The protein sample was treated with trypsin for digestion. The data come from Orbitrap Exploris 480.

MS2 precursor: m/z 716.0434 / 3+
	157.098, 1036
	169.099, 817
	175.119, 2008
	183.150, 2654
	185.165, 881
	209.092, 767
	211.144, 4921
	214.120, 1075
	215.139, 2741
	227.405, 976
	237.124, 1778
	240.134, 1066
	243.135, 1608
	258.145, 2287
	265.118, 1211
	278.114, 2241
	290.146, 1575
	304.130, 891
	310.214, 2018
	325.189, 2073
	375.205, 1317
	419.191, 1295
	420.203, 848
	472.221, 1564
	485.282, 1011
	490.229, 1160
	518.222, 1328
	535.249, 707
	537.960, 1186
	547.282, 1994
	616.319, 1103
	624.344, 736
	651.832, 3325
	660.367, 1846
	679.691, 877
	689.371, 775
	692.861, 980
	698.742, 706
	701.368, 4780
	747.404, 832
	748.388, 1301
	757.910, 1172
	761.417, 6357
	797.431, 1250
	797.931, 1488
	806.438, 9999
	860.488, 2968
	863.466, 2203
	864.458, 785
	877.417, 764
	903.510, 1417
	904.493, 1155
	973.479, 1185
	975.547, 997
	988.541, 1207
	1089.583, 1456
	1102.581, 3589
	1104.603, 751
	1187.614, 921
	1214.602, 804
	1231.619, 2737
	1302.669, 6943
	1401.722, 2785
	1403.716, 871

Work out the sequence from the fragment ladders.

The 3+ precursor at m/z 716.0434 corresponds to a neutral mass of 2145.108 Da.

With water plus a proton (19.018) as the starting point, the y ladder from the C-terminus reads:
y1 175.119: +156.101 = R
y2 290.146: +115.027 = D
y3 419.191: +129.045 = E
y4 547.282: +128.091 = K
y5 660.367: +113.085 = L/I
y6 761.417: +101.050 = T
y7 860.488: +99.071 = V
y8 988.541: +128.053 = Q
y9 1102.581: +114.040 = N
y10 1231.619: +129.038 = E
y11 1302.669: +71.050 = A
y12 1401.722: +99.053 = V
Beyond the last y ion, up to the whole peptide (MH+): 744.39 = an unresolved gap

In the b series, reading runs from the N-terminus and begins at a proton (1.007):
b 157.098: +156.091 = possibly R, or G + V (order not shown)
b 258.145: +101.047 = T
b 535.249: +277.104 = possibly N + Y (order not shown)

The complement of y 1401.722 lies 210.15 from b 535.249: possibly L/I + P (order not shown)

So far the sequence reads <156.091>T<277.104><210.15>VAENQVTLKEDR, with masses in place of the unread parts. L = Leu or Ile.

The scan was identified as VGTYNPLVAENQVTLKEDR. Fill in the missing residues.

VG accounts for the 156.091 gap (calc. 156.090).
YN accounts for the 277.104 gap (calc. 277.106).
PL accounts for the 210.15 gap (calc. 210.137).
Peptide mass: 2145.107 Da (calculated).

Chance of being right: 99%
Fragment annotation: b2 at 157.10, y1 at 175.12, internal PL-28 at 183.15, internal PL at 211.14, internal TL at 215.14, internal TY-28 at 237.12, b3-18 at 240.13, b3 at 258.15, internal TY at 265.12, internal YN at 278.11, y2 at 290.15, internal PLV at 310.21, internal NPL at 325.19, y3 at 419.19, b5-17 at 518.22, b5 at 535.25, y4 at 547.28, y10^2+ at 616.32, y11^2+ at 651.83, y5 at 660.37, y12-17^2+ at 692.86, y12^2+ at 701.37, y13^2+ at 757.91, y6 at 761.42, y14-18^2+ at 797.43, y14-17^2+ at 797.93, y14^2+ at 806.44, y7 at 860.49, y15^2+ at 863.47, b16^2+ at 864.46, y8 at 988.54, y9 at 1102.58, y10-17 at 1214.60, y10 at 1231.62, y11 at 1302.67, y12 at 1401.72